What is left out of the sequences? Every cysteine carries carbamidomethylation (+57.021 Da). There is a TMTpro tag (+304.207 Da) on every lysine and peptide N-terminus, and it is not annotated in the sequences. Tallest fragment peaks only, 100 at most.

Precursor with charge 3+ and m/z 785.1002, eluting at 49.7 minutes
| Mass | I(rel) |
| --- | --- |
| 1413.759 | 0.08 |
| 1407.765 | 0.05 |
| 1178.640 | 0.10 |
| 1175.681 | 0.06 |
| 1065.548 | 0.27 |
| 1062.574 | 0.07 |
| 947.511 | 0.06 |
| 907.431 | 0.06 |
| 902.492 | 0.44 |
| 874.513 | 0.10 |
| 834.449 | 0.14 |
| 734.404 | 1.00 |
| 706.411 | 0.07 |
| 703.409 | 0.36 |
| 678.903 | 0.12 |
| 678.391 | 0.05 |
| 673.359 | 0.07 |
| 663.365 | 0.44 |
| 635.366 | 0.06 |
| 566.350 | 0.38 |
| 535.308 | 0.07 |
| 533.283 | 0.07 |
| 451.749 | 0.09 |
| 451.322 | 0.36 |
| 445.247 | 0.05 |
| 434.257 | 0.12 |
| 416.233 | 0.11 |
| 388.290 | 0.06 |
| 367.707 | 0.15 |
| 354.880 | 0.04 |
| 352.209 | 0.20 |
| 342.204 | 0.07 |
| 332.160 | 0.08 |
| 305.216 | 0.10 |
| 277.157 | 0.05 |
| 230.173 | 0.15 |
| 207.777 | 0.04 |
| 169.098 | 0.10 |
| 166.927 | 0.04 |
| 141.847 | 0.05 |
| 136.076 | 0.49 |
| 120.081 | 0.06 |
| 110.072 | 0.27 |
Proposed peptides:
- ETQAPAYLIDLMHDK | very high
Mods: only the fixed ones
Calculated monoisotopic mass: 2352.2645 Da
Precursor mass error: +6.1 ppm
Backbone bonds with an ion: 12 of 14
Protein: Kinesin-associated protein 3 (Kifap3, P70188)
Measured neutral mass: 2352.279 Da
Stretches of unproven order: P5-A6, D10-L11
Explained peaks: imm(H) = 110.072 | imm(Y) = 136.076 | AP internal = 169.098 | YL internal = 277.157 | intact tag = 305.216 | PAY internal = 332.160 | LID internal = 342.204 | y3++ = 352.209 | b1+ = 434.257 | PAYL internal = 445.247 | y1+ = 451.322 | b2+ = 535.308 | y2+ = 566.350 | a3+ = 635.366 | b3+ = 663.365 | PAYLID internal = 673.359 | y3+ = 703.409 | a4+ = 706.411 | b4+ = 734.404 | y4+ = 834.449 | b6+ = 902.492 | y6+ = 1062.574 | b7+ = 1065.548 | b8+ = 1178.640

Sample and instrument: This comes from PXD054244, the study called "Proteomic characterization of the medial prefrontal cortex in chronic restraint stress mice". Organism of origin: Mus musculus. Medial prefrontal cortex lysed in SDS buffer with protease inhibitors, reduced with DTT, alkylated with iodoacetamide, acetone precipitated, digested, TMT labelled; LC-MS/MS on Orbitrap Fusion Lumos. Experimental condition: material: medial prefrontal cortex. Proteins were proteolysed with trypsin. MS used: Orbitrap Fusion Lumos.